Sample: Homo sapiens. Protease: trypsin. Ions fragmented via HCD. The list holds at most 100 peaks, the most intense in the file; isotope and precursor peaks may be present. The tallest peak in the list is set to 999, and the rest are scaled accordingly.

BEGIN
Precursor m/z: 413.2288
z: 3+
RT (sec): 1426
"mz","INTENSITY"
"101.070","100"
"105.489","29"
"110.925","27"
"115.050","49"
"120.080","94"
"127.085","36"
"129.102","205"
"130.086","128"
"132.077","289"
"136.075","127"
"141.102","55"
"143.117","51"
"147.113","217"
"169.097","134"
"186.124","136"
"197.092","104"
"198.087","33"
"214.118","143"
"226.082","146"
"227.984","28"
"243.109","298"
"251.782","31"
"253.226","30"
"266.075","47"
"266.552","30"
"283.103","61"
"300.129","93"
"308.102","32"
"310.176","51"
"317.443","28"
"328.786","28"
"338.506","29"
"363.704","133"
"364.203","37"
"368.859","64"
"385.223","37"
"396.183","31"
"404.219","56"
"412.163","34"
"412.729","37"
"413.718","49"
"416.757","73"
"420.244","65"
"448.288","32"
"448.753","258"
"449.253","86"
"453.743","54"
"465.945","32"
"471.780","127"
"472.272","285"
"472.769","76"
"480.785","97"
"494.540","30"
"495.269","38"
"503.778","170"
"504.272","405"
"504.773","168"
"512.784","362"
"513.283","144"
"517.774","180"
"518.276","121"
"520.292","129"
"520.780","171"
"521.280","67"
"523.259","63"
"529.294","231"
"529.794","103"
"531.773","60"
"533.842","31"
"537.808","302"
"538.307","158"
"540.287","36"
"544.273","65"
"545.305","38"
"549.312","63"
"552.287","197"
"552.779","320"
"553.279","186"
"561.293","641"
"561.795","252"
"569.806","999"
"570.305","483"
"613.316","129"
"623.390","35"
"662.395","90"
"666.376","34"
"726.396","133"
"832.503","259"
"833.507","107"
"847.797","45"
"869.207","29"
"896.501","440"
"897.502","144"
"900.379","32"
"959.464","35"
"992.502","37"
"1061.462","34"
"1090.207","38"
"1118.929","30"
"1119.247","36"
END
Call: VNQGLIRM[+15.9949]YK - 99%
Explained intensity: 61%
Bond coverage: 8 of 9
Species: Homo sapiens
Neutral mass: 1236.665 Da
Order taken from the database: R7-M8
Interpreted peaks: 147.113 -> y1, 310.176 -> y2, 613.316 -> y4, 726.396 -> y5, 363.704 -> y5++, 420.244 -> y6++, 896.501 -> y7, 448.753 -> y7++, 512.784 -> y8++, 569.806 -> y9++, 214.118 -> b2, 129.102 -> y1-H2O, 130.086 -> y1-NH3, 549.312 -> y4-CH4SO, 662.395 -> y5-CH4SO, 832.503 -> y7-CH4SO, 416.757 -> y7-CH4SO++, 480.785 -> y8-CH4SO++, 504.272 -> y8-NH3++, 537.808 -> y9-CH4SO++, 561.293 -> y9-NH3++, 197.092 -> b2-NH3, 186.124 -> a2, 243.109 -> int. NQ, 300.129 -> int. NQG, 101.070 -> immonium Q, 136.075 -> immonium Y, 364.203 -> y5++ iso1, 449.253 -> y7++ iso1, 504.773 -> y8-NH3++ iso1, 513.283 -> y8++ iso1, 538.307 -> y9-CH4SO++ iso1, 561.795 -> y9-NH3++ iso1, 570.305 -> y9++ iso1, 833.507 -> y7-CH4SO iso1, 897.502 -> y7 iso1